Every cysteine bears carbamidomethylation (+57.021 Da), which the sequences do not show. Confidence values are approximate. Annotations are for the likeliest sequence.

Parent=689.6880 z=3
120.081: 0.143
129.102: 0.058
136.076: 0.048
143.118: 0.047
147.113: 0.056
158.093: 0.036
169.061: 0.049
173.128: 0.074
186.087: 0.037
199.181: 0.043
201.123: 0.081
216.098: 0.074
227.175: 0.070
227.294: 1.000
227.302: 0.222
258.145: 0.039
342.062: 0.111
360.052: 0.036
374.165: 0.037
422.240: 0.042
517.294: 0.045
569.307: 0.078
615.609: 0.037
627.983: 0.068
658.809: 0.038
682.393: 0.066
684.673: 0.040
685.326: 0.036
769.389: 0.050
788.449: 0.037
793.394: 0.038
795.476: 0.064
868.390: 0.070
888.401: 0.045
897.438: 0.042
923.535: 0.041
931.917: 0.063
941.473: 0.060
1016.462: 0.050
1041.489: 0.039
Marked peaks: y1 (147.113), y3 (422.240), y4 (569.307), y5 (682.393), y6 (795.476), y7 (923.535), b2 (216.098), b7 (888.401), b8 (1016.462), y1-H2O (129.102), y2-NH3 (258.145), F immonium (120.081)
Candidate sequences:
  SQM[Oxidation]QHFLQQQIIFFQK, 0.99
Chemical formula: C95H143N25O25S; Bond coverage: 9 of 15; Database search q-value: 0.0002; Protein match: Isoform 2 of Sorting nexin-18 (SNX18, Q96RF0-2); Protein positions: 594-609; Taxon: Homo sapiens

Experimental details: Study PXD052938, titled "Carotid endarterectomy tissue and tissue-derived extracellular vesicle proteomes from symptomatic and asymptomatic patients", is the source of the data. The origin of the sample is Homo sapiens. The protease here was trypsin. The measurements used Orbitrap Exploris 480 as the mass spectrometer and HCD for fragmentation.